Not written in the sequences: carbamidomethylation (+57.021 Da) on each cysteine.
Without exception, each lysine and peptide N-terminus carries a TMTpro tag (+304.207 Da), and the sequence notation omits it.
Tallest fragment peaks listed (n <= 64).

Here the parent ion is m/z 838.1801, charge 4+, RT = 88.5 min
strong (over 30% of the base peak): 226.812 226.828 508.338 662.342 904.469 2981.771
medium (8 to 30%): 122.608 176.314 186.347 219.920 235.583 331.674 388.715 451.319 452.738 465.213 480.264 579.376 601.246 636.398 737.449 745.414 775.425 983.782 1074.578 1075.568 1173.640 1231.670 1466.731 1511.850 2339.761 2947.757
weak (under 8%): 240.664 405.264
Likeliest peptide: GNEGLELGVGPYFVFPTASEDETGAGK (prob. 90%)
PTMs: only the fixed ones
Formula: C138[13C]14H231N31[15N]4O49
Theoretical neutral mass: 3348.7011 Da
Mass error: -2.9 ppm
Explained intensity: 41%
Observed mass: 3348.691 Da
Stretches of unproven order: G1-G4, L7-G8, G10-F15, P16-E22
Fragment ions: 508.338 -> y2, 662.342 -> b4, 904.469 -> b6, 451.319 -> y1, 636.398 -> y4, 775.425 -> b5, 1074.578 -> b8, 1173.640 -> b9, 737.449 -> y5, 579.376 -> y3, 465.213 -> int(GPYF), 601.246 -> int(PTASED), 1466.731 -> y12

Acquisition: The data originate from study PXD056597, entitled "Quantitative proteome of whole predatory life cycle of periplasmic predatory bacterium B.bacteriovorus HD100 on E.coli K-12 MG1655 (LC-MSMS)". Taxon: Bdellovibrio bacteriovorus HD100. The sample: strain: HD100 and K-12 MG1655; material: cell pellet; genotype: wild type; medium: Ca/HEPES buffer. Proteolytic enzyme: trypsin. The measurements were made on Orbitrap Fusion Lumos.